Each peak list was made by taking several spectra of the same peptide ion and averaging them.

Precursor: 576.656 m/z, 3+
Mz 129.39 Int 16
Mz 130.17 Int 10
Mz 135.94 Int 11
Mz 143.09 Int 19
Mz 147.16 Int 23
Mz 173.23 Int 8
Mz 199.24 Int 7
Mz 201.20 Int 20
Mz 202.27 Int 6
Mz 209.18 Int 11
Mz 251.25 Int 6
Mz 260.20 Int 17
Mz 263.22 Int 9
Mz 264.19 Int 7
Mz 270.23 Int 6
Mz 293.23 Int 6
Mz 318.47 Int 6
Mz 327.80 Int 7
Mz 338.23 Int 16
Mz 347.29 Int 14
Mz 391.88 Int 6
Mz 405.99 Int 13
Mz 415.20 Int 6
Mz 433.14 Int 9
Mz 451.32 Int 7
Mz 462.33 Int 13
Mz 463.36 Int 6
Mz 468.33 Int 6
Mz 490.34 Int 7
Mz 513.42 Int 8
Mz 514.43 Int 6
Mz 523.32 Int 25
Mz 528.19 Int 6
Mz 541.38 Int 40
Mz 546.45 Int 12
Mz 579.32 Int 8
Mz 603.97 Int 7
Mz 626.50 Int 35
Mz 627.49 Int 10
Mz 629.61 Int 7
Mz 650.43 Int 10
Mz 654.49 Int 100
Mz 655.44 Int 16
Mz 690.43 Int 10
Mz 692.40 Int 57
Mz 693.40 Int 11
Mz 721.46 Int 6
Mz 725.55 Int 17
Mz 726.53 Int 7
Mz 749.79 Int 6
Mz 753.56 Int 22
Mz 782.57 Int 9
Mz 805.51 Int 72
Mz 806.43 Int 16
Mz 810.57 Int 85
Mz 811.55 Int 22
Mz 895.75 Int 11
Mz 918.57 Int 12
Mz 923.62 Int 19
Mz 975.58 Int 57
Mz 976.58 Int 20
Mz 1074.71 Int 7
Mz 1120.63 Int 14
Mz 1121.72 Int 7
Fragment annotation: 147.16: y1 +K, 260.20: y2 +L, 347.29: y3 +S, 462.33: y4 +D, 692.40: y6 +DD, 805.51: y7 +L, 918.57: y8 +I, 975.58: y9 +G, 1074.71: y10 +V, 270.23: b2 +RL, 135.94: b2²⁺, 541.38: b5 +PSS, 654.49: b6 +L, 327.80: b6²⁺, 753.56: b7 +V, 810.57: b8 +G, 405.99: b8²⁺, 923.62: b9 +I, 523.32: b5-H2O, 513.42: a5, 626.50: a6, 725.55: a7, 782.57: b15-H2O²⁺ or a8, 655.44: b6 M+1, 693.40: y6 M+1, 806.43: y7 M+1, 811.55: b8 M+1, 976.58: y9 M+1
Top hit: RLPSSLVGILDDDSLK
ID confidence: 0.99
PTMs: none; Formula: C75H130N20O26; Calculated monoisotopic mass: 1726.9465 Da; Share of listed intensity explained: 70%; Residues the ladder does not order: R1-L2, P3-S5

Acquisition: organism=Zea mays. Fragmentation | HCD. Fragments were measured at unit resolution, so match them within 0.5 m/z.